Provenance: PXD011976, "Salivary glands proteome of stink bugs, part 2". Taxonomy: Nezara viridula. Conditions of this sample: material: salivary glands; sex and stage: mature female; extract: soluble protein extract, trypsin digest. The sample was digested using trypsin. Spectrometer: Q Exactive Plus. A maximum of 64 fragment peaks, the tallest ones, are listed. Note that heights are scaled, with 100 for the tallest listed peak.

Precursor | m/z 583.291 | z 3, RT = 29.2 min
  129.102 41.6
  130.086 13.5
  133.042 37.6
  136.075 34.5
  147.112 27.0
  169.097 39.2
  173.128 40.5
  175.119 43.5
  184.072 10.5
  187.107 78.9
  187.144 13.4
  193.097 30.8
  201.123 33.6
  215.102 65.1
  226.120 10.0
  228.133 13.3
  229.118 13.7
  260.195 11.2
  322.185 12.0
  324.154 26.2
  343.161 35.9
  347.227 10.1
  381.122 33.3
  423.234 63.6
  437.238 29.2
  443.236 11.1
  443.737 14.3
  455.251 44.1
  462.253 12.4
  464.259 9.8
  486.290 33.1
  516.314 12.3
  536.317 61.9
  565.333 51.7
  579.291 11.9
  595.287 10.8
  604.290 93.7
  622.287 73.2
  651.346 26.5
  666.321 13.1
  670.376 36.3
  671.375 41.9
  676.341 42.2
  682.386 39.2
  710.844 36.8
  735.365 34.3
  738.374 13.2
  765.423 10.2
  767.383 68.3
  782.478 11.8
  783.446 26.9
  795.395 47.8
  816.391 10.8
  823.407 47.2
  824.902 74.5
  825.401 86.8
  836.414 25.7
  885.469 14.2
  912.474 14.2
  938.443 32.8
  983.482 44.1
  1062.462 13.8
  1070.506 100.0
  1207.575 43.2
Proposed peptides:
1. VDLNVHSSTGSDITFR 0.99
PTMs: none
Molecular formula: C74H118N22O27
Calculated monoisotopic mass: 1746.8537 Da
Share of listed intensity explained: 50%
Cleavages seen: 13 of 15
Protein: Apolipophorin (NEZAVI_LOCUS2652, A0A9P0E3J0)
Residues: 879-894
Taxon: Nezara viridula
Identified fragments: y(1) at 175.119, y(2) at 322.185, y(3) at 423.234, y(4) at 536.317, y(5) at 651.346, y(6) at 738.374, y(7) at 795.395, y(9) at 983.482, y(10) at 1070.506, y(11) at 1207.575, y(11)^2 at 604.290, y(13)^2 at 710.844, y(14)^2 at 767.383, y(15)^2 at 824.902, b(2) at 215.102, y(11)-H2O^2 at 595.287, y(15)-NH3^2 at 816.391, a(2) at 187.107, internal DL-CO at 201.123, internal LN at 228.133, internal DL at 229.118, internal DLN at 343.161, internal LNVH at 464.259, y(15)^2 iso1 at 825.401